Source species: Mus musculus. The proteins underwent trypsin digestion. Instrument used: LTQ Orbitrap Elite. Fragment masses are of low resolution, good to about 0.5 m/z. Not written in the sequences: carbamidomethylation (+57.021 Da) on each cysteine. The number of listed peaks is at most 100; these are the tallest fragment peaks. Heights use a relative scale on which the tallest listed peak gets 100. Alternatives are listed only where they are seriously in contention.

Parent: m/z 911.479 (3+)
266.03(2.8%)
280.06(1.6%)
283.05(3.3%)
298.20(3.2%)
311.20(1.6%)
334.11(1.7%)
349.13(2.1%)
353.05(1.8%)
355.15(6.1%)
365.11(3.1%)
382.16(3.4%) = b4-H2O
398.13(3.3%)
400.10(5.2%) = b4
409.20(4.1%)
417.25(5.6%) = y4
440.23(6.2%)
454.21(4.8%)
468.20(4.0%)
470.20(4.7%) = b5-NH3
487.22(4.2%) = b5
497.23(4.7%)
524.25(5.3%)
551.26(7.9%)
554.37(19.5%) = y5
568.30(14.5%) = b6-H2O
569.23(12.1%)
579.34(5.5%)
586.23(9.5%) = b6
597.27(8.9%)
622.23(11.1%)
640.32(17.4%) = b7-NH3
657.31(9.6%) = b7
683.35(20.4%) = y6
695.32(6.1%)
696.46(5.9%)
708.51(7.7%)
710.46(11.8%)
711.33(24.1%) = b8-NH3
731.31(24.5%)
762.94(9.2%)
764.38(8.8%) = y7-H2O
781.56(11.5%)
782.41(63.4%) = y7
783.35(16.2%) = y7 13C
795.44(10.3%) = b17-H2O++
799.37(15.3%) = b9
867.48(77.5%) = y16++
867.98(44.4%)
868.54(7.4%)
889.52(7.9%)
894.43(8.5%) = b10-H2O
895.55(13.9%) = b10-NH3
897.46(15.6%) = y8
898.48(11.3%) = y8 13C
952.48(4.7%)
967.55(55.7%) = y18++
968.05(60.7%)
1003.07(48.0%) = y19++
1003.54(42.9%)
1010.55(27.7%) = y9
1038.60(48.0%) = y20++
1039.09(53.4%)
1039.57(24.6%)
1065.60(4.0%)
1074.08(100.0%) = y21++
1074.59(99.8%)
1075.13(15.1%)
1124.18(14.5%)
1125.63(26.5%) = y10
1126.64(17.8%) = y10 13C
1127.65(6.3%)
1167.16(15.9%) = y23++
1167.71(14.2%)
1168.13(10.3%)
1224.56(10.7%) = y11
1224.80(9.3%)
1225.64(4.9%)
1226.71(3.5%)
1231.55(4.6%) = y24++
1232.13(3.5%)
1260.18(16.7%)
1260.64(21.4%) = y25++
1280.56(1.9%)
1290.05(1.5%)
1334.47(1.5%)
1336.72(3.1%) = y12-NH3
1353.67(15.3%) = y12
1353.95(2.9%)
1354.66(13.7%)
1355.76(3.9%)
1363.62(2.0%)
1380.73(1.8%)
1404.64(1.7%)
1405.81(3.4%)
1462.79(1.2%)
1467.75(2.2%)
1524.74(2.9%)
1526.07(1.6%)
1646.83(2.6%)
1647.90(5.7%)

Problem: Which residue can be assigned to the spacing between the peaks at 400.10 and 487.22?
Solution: Peak-to-peak difference 87.12; matches serine (S), residue mass 87.03.

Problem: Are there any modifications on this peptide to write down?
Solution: Modifications to report: none.

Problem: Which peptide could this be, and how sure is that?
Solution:
#1 NVGESVAAALSPLGIEVDIDVEHGGKR	almost certain, 99%

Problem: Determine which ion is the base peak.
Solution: You are looking at y21++ at m/z 1074.08, which corresponds to the last 21 residues (AAALSPLGIEVDIDVEHGGKR), charge 2+.

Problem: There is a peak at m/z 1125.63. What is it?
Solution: m/z 1125.63 is y10: the last 10 residues (DIDVEHGGKR), charge 1+.